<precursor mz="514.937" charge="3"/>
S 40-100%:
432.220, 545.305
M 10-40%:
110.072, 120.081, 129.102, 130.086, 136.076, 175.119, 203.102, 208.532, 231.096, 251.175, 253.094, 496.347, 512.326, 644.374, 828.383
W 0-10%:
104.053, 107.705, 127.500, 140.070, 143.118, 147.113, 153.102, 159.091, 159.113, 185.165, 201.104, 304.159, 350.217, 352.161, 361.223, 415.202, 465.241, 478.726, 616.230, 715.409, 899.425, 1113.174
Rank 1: LVHDFTDAVIQER (0.99)
Molecular formula: C68H107N19O22
Explained intensity: 58%
Cleavages seen: 8 of 12
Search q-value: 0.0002
Stretches of unproven order: L1-H3, F5-D7
Fragment ions:
H immonium 110.072
F immonium 120.081
y1 175.119
a2 185.165
internal HD 253.094
y2 304.159
b3 350.217
internal VHD 352.161
y3 432.220
b4 465.241
y4 545.305
y5 644.374
y6 715.409
b7 828.383
b8 899.425

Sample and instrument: Sample origin: Homo sapiens. Sample conditions: run type: fraction series; material: kidney cortex biopsy, pooled; fraction: gel slice 13. Proteolysis was carried out with trypsin. Acquisition was done on Q Exactive HF.